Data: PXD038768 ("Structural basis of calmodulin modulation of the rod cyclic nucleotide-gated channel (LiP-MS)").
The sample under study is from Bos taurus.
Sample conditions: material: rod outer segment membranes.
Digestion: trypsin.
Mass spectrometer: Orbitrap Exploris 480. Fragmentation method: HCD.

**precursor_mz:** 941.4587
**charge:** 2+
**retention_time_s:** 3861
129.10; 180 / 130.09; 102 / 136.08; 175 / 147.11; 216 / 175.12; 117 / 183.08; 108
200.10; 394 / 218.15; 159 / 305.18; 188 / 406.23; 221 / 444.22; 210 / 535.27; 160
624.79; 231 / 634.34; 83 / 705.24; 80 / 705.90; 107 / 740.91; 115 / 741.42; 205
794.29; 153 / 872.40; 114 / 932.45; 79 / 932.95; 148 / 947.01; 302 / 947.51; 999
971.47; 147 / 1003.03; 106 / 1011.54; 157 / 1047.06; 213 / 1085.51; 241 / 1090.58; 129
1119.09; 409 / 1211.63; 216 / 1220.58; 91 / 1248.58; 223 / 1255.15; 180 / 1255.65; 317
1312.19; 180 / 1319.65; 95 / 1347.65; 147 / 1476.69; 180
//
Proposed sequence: TRADQWNVNYVETSAK (secure)
Modified residues: none
Formula: C81H124N24O28
Share of listed intensity explained: 43%
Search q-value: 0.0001
Protein match: small monomeric GTPase (RALA, Q3ZCK2)
Location: 144-159
Protein's organism: Bos taurus
Observed mass: 1880.903 Da
Order taken from the database: T1-D4, Q5-N7
Interpreted peaks: y1-H2O (129.10); y1-NH3 (130.09); imm Y (136.08); y1 (147.11); y2 (218.15); y3 (305.18); y4 (406.23); b4 (444.22); y5 (535.27); b10 2+ (624.79); y6 (634.34); b7 (872.40); parent-H2O 2+ (932.45); parent-NH3 2+ (932.95); b8 (971.47); b9 (1085.51); a10 (1220.58); b10 (1248.58); a11 (1319.65); b11 (1347.65); b12 (1476.69)